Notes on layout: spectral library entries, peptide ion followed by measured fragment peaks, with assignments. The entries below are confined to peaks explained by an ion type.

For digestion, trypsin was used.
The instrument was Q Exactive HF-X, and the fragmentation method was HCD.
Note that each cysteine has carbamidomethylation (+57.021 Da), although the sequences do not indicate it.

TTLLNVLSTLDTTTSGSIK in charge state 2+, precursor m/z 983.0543
<peaks>
185.095=24 "b2-H2O"
298.180=76 "b3-H2O"
316.191=43 "b3"
327.207=18 "int(LNV)"
341.223=24 "int(LLN)"
526.293=19 "b5-NH3"
543.326=18 "b5"
624.381=19 "b6-H2O"
625.369=30 "b6-NH3"
642.394=38 "b6"
794.433=20 "y8"
909.462=39 "y9"
1022.549=29 "y10"
1123.597=35 "y11"
1210.631=90 "y12"
1323.719=100 "y13"
1422.776=20 "y14"
1536.832=32 "y15"
</peaks>
Probability correct: 0.99

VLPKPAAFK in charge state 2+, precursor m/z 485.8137
<peaks>
120.082=56 "imm(F)"
129.104=100 "y1-H2O"
130.088=11 "y1-NH3"
147.115=17 "y1"
185.167=62 "a2"
213.163=16 "b2"
379.736=47 "y7^2+"
436.279=9 "y8^2+"
533.315=65 "y5"
612.358=8 "int(PKPAAF)"
758.465=56 "y7"
</peaks>
Probability correct: 0.95

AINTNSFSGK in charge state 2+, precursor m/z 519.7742
<peaks>
129.104=64 "y1-H2O"
147.115=15 "y1"
157.136=100 "a2"
185.131=22 "b2"
186.126=14 "y2-H2O"
291.171=14 "y3"
525.275=12 "y5"
639.316=13 "y6"
740.367=17 "y7"
837.387=16 "y8-NH3"
854.412=54 "y8"
</peaks>
Probability correct: 0.99